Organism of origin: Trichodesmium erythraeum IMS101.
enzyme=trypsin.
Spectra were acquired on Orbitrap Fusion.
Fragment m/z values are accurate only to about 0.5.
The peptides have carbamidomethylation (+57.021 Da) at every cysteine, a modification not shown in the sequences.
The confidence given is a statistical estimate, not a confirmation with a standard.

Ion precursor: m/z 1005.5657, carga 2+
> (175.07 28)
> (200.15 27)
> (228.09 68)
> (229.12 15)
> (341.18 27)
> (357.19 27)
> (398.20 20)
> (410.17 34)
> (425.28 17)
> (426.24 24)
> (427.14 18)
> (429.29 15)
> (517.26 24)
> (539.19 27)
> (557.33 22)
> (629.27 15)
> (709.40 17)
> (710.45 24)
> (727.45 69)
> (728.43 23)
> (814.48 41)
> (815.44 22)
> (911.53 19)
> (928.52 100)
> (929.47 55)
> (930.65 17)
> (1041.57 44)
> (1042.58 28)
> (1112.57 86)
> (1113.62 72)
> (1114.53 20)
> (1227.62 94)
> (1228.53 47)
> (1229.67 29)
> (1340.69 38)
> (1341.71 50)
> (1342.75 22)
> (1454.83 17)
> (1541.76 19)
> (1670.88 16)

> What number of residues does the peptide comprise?
19 residues in total.

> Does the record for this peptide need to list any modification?
None.

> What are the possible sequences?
{"INIESLLDALNSPLGSVVR": "99%"}

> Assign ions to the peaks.
y9 928.52; y12 1227.62; y11 1112.57; y11+i 1113.62; y7 727.45; b2 228.09; y9+i 929.47; y12+i 1228.53; y10 1041.57; y8 814.48; y13 1340.69; y10+i 1042.58; y1 175.07; b3 341.18; b5-H2O 539.19; a2 200.15; y7-NH3 710.45; y5 517.26; y7+i 728.43; b5 557.33; y8+i 815.44; y9-NH3 911.53; y7-H2O 709.40

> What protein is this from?
Pentapeptide repeat (Tery_0271, Q119S0), residues 51 to 69.

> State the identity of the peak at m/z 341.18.
The ion observed at m/z 341.18 is b3. It represents the first 3 residues (INI), charge 1+.

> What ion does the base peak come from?
You are looking at y9 at m/z 928.52, which corresponds to the last 9 residues (NSPLGSVVR), charge 1+.